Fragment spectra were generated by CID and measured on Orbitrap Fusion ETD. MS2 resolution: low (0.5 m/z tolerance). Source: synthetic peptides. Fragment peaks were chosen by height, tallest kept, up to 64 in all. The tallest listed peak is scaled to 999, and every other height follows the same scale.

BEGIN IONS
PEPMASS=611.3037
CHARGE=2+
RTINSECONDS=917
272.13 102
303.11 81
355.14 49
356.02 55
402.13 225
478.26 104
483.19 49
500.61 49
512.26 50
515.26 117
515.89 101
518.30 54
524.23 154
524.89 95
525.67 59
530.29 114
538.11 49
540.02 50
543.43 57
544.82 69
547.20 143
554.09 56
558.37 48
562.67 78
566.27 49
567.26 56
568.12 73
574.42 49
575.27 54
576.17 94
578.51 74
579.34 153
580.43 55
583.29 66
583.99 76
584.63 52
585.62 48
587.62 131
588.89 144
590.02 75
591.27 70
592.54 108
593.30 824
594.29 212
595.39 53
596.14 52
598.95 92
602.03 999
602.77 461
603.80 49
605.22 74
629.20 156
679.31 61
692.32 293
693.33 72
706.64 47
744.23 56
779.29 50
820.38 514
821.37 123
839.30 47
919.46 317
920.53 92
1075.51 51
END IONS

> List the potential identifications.
SSQVQVDTTEK, firm

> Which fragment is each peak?
y4 = 478.26; y5 = 593.30; y6 = 692.32; y7 = 820.38; y8 = 919.46; y9++ = 524.23; b3 = 303.11; b4 = 402.13; b5 = 530.29; b6 = 629.20; b7 = 744.23; b10 = 1075.51; y5-H2O = 575.27; y5-NH3 = 576.17; y9-H2O++ = 515.26; b5-H2O = 512.26; p-H2O++ = 602.03; y5 13C = 594.29; y6 13C = 693.33; y7 13C = 821.37; y8 13C = 920.53

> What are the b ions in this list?
b3, b4, b5, b6, b7 and b10.

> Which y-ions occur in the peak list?
y4, y5, y6, y7, y8 and y9.